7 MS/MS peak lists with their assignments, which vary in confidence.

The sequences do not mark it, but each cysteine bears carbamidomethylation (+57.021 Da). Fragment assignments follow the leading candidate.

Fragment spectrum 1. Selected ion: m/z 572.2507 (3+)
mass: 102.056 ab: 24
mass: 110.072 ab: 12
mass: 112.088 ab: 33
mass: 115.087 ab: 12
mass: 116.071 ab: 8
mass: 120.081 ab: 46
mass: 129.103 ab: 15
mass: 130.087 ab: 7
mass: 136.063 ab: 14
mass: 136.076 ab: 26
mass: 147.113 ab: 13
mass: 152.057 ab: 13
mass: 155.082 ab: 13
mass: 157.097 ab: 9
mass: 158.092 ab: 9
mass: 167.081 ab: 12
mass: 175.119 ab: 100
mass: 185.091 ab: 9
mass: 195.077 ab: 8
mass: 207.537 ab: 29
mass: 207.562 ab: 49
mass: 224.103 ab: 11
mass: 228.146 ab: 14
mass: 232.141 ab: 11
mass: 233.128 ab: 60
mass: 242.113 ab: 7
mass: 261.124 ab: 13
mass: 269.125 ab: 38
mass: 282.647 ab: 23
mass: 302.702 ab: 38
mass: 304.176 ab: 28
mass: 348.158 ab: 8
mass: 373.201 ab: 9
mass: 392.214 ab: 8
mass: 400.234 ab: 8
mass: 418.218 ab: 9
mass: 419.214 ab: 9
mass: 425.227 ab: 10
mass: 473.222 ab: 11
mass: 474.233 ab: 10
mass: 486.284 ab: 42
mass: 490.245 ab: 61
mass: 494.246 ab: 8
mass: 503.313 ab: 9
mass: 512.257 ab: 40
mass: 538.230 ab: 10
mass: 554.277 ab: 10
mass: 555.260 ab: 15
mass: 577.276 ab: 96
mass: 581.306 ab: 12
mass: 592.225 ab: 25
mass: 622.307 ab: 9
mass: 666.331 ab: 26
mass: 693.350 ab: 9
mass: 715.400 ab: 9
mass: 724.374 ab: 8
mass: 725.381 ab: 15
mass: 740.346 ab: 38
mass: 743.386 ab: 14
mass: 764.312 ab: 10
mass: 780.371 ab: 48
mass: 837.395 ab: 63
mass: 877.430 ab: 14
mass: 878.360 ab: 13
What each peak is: 112.088 immonium R-NH3, 136.076 immonium Y, 155.082 int. PG, 157.097 int. SP-CO, 158.092 y1-NH3, 167.081 int. SP-H2O, 175.119 y1, 185.091 int. SP, 224.103 int. SPG-H2O, 228.146 b2, 233.128 int. PY-CO, 242.113 int. SPG, 261.124 int. PY, 269.125 int. PGN, 348.158 int. PYS, 425.227 b4-H3PO4, 473.222 y4-NH3, 490.245 y4, 512.257 b5-H3PO4, 577.276 y5, 592.225 b5-H2O, 666.331 b7-H3PO4, 740.346 y6, 764.312 b7, 780.371 b8-H3PO4, 837.395 y7, 877.430 b9-H3PO4, 878.360 b8
Proposed sequence: RAS(ph)QSPGNPYSPSMR 0.80; alternatively RASQS(ph)PGNPYSPSMR 0.15
Too few site-determining ions to place the modification firmly.

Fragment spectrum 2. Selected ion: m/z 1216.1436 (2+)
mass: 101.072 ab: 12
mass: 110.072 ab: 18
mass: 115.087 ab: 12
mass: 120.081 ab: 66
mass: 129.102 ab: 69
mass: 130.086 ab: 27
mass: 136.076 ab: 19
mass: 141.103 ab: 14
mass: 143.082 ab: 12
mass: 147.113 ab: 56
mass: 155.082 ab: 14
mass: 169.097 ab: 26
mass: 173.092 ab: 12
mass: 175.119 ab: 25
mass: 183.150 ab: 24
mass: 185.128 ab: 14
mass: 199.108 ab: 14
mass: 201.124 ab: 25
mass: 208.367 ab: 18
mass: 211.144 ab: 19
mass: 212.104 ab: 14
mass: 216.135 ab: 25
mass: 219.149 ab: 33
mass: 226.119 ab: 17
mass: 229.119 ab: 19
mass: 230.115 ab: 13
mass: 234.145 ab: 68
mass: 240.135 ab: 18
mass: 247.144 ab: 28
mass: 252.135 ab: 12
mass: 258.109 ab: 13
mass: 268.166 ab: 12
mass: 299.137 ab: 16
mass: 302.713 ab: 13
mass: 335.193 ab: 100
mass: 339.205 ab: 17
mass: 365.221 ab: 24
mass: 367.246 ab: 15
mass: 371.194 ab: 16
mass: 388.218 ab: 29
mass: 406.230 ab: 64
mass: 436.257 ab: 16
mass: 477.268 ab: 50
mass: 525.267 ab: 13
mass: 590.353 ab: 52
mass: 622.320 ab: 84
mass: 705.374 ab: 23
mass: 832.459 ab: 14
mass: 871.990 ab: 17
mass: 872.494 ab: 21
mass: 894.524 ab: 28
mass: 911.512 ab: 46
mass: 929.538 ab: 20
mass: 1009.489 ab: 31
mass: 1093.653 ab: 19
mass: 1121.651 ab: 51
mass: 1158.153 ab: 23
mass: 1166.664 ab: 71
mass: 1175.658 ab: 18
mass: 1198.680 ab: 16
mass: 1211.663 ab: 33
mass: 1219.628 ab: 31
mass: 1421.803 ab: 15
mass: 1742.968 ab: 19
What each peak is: nothing assigned
Proposed sequence: no peptide assigned

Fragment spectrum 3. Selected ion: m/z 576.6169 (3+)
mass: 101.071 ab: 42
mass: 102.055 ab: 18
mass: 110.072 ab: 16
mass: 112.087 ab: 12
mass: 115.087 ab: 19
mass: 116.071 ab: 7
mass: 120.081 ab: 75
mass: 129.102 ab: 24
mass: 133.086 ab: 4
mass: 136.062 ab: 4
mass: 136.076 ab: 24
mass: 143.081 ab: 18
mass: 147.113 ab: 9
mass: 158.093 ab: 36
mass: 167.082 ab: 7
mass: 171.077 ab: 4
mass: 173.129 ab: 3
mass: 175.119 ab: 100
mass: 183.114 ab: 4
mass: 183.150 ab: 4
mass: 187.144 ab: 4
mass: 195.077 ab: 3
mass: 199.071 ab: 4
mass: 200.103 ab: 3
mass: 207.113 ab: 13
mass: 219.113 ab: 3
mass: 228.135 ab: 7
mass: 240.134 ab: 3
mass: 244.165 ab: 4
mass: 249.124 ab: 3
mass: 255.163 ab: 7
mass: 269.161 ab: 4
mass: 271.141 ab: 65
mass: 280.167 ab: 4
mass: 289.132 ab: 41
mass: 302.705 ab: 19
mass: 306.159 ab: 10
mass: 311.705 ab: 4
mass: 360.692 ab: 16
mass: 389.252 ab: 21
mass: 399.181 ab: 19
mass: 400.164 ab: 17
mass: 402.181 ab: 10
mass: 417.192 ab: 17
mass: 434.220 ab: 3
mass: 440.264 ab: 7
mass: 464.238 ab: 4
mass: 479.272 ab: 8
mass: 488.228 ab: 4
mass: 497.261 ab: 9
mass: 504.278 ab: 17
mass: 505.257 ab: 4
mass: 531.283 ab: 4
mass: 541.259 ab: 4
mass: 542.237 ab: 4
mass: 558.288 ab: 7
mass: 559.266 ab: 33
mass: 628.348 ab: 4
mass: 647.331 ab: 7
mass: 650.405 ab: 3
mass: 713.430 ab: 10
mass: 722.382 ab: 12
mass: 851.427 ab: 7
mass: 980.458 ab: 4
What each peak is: 102.055 immonium E, 112.087 immonium R-NH3, 120.081 immonium F, 158.093 y1-NH3, 175.119 y1, 187.144 a2, 269.161 b5-H3PO4²⁺, 389.252 y3, 440.264 b4-H3PO4, 504.278 y4, 558.288 y5-NH3, 650.405 b6-H3PO4, 722.382 y6, 851.427 y7
Proposed sequence: LTRS(ph)PLEEFADTLR 0.90; alternatively LT(ph)RSPLEEFADTLR 0.10
Too few site-determining ions to place the modification firmly.
Bond coverage: 5 of 13 | Residues whose order the peaks leave open: L1-E7, F9-A10, T12-L13

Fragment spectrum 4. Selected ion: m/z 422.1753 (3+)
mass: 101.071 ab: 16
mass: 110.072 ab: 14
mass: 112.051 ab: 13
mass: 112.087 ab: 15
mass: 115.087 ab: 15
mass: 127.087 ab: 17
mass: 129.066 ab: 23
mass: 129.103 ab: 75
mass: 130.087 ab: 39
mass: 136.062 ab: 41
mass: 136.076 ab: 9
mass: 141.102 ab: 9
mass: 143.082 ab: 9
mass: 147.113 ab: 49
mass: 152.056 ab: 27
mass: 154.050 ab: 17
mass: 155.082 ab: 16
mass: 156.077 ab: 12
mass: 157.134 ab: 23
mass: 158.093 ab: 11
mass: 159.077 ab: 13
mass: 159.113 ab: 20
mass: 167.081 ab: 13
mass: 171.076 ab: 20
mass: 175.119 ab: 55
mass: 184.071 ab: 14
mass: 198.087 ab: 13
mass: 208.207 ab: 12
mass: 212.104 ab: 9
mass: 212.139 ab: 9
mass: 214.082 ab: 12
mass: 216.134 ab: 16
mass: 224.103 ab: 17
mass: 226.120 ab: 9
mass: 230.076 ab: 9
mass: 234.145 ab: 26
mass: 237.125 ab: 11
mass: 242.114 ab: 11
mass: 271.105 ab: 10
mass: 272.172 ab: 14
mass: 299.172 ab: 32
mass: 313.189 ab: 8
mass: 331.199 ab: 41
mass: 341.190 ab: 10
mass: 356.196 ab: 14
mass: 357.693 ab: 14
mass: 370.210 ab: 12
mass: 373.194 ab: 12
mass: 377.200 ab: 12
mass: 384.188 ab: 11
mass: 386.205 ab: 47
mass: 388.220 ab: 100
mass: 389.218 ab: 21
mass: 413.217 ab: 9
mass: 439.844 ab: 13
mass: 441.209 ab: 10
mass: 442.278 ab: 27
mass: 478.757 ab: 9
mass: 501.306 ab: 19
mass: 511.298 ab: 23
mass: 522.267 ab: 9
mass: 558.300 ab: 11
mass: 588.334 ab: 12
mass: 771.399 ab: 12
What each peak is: nothing assigned
Proposed sequence: unidentified

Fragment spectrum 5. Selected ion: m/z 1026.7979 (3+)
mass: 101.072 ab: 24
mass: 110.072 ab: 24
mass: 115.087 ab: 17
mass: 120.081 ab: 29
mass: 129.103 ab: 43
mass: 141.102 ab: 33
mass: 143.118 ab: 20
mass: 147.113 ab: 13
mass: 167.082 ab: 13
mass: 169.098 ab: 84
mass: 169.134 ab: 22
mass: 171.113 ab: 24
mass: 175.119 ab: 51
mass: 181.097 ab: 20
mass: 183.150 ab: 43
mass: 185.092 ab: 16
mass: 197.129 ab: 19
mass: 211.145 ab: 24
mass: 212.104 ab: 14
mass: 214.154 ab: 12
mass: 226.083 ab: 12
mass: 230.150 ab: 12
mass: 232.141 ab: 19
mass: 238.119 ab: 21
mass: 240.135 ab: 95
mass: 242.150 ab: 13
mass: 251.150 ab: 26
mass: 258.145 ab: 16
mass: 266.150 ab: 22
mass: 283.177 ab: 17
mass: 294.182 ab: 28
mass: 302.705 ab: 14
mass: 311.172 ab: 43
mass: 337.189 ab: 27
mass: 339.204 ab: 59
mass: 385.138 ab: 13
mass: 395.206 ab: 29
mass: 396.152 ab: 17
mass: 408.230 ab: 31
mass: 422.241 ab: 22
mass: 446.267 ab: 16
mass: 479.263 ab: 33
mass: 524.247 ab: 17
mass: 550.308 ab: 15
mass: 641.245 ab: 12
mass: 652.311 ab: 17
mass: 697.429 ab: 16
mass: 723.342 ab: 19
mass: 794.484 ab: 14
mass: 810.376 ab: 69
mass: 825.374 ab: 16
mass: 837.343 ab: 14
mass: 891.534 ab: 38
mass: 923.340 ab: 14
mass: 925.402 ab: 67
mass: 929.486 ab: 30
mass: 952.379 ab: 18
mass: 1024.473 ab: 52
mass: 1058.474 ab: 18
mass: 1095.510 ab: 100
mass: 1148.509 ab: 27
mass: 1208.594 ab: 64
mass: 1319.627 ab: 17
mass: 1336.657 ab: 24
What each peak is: nothing assigned
Proposed sequence: unknown

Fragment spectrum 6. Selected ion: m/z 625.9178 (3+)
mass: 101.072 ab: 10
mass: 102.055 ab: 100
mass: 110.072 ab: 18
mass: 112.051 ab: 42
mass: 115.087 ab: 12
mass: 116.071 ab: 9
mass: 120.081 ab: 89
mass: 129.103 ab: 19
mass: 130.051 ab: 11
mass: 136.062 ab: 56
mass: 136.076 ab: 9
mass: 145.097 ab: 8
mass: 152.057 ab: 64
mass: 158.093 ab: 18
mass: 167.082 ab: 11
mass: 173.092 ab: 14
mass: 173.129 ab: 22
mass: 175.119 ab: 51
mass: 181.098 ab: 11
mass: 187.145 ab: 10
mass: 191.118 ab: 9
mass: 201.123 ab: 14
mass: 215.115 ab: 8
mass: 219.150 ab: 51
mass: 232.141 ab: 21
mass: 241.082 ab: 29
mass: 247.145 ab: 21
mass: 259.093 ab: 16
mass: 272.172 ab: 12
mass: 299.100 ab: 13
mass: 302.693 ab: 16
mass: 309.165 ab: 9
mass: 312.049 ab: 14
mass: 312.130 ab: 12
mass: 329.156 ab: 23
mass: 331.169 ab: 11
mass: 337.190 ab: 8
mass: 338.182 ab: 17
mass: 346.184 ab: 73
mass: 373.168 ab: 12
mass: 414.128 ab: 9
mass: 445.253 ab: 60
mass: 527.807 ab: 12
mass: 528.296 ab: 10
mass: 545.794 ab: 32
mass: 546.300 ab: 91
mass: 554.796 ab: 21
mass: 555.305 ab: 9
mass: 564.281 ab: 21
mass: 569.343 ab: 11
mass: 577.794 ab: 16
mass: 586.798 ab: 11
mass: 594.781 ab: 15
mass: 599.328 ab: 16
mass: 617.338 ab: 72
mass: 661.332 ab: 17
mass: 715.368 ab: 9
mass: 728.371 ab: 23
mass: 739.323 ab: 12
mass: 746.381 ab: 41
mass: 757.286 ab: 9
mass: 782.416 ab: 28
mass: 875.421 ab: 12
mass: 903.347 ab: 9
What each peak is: 102.055 immonium E, 120.081 immonium F, 145.097 int. AT-CO, 158.093 y1-NH3, 173.092 int. AT, 173.129 int. TV-CO, 175.119 y1, 201.123 int. TV, 215.115 y2-NH3, 219.150 a2, 232.141 y2, 241.082 int. EE-H2O, 247.145 b2, 259.093 int. EE, 329.156 y3-NH3, 346.184 y3, 445.253 y4, 546.300 y5, 599.328 y6-H2O, 617.338 y6, 728.371 y7-H2O, 746.381 y7, 875.421 y8, 903.347 b8-H3PO4
Proposed sequence: VFNDS(ph)DNEEEATVNGR 0.99
Bond coverage: 9 of 15 | Residues whose order the peaks leave open: V1-F2, N3-E8

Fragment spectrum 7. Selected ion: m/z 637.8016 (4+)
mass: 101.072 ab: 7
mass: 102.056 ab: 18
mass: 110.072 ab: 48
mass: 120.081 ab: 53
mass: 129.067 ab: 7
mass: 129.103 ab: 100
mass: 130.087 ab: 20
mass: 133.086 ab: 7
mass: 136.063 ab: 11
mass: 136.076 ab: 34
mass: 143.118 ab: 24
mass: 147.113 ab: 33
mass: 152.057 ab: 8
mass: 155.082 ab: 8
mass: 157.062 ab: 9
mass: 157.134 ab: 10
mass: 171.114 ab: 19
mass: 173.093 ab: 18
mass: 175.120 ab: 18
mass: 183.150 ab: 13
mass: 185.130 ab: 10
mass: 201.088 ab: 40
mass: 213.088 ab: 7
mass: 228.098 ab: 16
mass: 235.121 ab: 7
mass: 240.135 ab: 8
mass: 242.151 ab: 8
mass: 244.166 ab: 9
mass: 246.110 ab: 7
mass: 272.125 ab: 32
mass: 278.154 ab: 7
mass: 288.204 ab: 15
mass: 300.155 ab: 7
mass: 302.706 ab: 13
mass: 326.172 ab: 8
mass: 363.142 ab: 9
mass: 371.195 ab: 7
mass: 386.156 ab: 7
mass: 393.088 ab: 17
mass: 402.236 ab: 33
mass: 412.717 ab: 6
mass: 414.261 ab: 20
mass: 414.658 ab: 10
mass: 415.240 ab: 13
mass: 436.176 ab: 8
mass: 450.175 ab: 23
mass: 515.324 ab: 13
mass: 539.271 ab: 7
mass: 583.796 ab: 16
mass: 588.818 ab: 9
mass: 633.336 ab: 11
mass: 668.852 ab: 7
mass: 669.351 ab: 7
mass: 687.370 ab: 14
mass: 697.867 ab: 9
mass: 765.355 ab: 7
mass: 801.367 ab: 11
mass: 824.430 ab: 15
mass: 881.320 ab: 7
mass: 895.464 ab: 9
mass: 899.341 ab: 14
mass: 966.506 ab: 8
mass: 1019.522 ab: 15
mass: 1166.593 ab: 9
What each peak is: 102.056 a1, 110.072 immonium H, 129.103 y1-H2O, 130.087 y1-NH3, 147.113 y1, 242.151 int. GAI, 272.125 int. AEA, 300.155 int. EAV, 326.172 int. DLP, 371.195 int. AEAV, 402.236 y4, 412.717 y8²⁺, 414.658 b7²⁺, 450.175 b8²⁺, 515.324 y5, 539.271 y11-H2O²⁺, 583.796 y12²⁺, 633.336 y13²⁺, 668.852 y14²⁺, 669.351 y7-H2O, 687.370 y7, 801.367 b24³⁺, 824.430 y8, 895.464 y9, 899.341 b8, 966.506 y10, 1166.593 y12
Proposed sequence: EHHS(ph)TVGAIAEAVAEAAHGDLPGTK 0.65; alternatively EHHST(ph)VGAIAEAVAEAAHGDLPGTK 0.30
Too few site-determining ions to place the modification firmly.

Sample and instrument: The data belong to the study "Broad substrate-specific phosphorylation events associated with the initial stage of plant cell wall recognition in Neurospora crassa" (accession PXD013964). Sample species: Neurospora crassa. What were the spectra measured on? Q Exactive.